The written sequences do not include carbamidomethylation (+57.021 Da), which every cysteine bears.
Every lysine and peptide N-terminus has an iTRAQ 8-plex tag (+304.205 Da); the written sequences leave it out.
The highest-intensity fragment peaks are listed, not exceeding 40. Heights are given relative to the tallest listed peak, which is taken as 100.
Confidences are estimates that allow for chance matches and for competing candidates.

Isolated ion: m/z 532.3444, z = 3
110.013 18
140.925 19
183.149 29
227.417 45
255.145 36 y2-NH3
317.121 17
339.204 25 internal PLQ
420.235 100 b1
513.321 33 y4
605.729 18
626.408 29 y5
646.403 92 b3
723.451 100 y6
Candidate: DILLLPLQLPR - 99%
Formula: C68[13C]7H131N18[15N]O18
Intensity explained: 74%
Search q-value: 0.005
Order not shown by the fragments: Q8-R11

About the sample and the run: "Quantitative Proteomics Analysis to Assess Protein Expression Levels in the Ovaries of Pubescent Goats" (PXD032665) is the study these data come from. The analysed material came from Capra hircus. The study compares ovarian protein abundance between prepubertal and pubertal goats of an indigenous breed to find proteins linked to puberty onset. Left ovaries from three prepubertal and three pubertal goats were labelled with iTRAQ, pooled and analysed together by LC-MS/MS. Experimental condition: strain: Anhui white goat; material: ovary; itraq mix: prepubertal and pubertal ovaries. Protease used: trypsin. Instrument = Q Exactive HF.